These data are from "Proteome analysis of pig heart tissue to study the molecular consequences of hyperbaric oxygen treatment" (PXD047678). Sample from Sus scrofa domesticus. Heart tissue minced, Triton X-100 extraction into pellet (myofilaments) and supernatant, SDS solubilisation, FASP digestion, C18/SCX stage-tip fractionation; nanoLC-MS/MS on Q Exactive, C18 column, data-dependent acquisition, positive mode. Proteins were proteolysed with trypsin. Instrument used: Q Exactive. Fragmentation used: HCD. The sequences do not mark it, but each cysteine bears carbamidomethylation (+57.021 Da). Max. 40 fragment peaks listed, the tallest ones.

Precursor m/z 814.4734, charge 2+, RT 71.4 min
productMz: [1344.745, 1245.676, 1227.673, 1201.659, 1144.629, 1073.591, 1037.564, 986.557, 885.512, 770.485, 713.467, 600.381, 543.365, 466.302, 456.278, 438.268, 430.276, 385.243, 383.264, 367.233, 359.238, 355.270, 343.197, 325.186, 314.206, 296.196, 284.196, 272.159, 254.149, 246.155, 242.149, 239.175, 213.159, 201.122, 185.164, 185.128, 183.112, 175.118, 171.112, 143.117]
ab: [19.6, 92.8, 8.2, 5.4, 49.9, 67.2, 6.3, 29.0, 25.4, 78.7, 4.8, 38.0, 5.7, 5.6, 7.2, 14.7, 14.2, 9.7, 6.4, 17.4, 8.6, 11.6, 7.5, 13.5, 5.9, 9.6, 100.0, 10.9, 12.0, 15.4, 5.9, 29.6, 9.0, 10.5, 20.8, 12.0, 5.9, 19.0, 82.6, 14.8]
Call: VALVTASTDGIGLAIAR
Posterior probability: 0.99
Also possible: none
Modifications: none; Elemental formula: C71H126N20O23; Theoretical neutral mass: 1626.9305 Da; Precursor error: +1.1 ppm; Explained intensity: 89%; Bonds covered: 15 of 16; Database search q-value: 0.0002; Neutral mass: 1626.932 Da; Order not shown by the fragments: V1-A2
Peak identities: 143.12 [a2]; 171.11 [b2]; 175.12 [y1]; 183.11 [internal-VT-H2O]; 185.13 [internal-AL]; 185.16 [internal-LV-CO]; 201.12 [internal-VT]; 213.16 [internal-LV]; 242.15 [internal-GLA]; 246.16 [y2]; 254.15 [internal-VTA-H2O]; 272.16 [internal-VTA]; 284.20 [b3]; 296.20 [internal-LVT-H2O]; 314.21 [internal-LVT]; 355.27 [a4]; 359.24 [y3]; 383.26 [b4]; 385.24 [internal-ALVT]; 430.28 [y4]; 466.30 [b5-H2O]; 543.37 [y5]; 600.38 [y6]; 713.47 [y7]; 770.49 [y8]; 885.51 [y9]; 986.56 [y10]; 1073.59 [y11]; 1144.63 [y12]; 1227.67 [y13-H2O]; 1245.68 [y13]; 1344.75 [y14]